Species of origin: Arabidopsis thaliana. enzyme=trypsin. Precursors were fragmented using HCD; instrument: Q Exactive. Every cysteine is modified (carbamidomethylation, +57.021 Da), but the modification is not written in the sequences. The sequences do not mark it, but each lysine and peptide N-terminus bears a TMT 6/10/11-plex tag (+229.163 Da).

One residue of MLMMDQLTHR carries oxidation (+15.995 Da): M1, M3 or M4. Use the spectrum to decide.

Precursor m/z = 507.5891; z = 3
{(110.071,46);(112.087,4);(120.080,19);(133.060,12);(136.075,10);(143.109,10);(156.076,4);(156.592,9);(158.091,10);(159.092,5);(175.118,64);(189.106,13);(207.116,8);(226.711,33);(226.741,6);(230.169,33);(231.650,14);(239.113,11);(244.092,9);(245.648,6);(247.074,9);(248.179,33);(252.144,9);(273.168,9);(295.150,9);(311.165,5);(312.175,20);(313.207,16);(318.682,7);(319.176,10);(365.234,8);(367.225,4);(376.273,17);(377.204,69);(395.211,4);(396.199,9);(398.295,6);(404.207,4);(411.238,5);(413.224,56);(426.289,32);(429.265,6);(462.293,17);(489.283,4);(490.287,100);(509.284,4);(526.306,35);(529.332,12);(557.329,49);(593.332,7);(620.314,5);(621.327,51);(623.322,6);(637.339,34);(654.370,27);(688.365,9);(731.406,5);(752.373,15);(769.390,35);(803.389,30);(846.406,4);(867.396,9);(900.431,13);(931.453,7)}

The modified site is M1, giving M(+15.99)LMMDQLTHR. Putting the modification on M1 matches b1 at 377.204 and b2 at 490.287; putting it on M3 does not. b1 at 377.204, b2 at 490.287 and b3 at 621.327: consistent with M1, not with M4.

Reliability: secure, 99%
Fragment assignments:
- 490.287: b2
- 377.204: b1
- 175.118: y1
- 413.224: y3
- 621.327: b3
- 557.329: b3-CH4SO
- 110.071: H immonium
- 769.390: y6
- 526.306: y4
- 637.339: y5-NH3
- 230.169: intact tag
- 426.289: b2-CH4SO
- 803.389: b5-CH4SO
- 654.370: y5
- 312.175: y2
- 462.293: a2
- 752.373: b4
- 900.431: y7
- 239.113: internal TH
- 158.091: y1-NH3
- 319.176: y5-NH3 2+
- 396.199: y3-NH3
- 867.396: b5
- 688.365: b4-CH4SO
- 156.592: y2 2+
- 244.092: internal DQ
- 295.150: y2-NH3
- 247.074: internal MD
- 207.116: y3 2+
- 318.682: y5-H2O 2+
- 931.453: b6-CH4SO
- 593.332: a3
- 509.284: y4-NH3
- 112.087: R-NH3 immonium
- 395.211: y3-H2O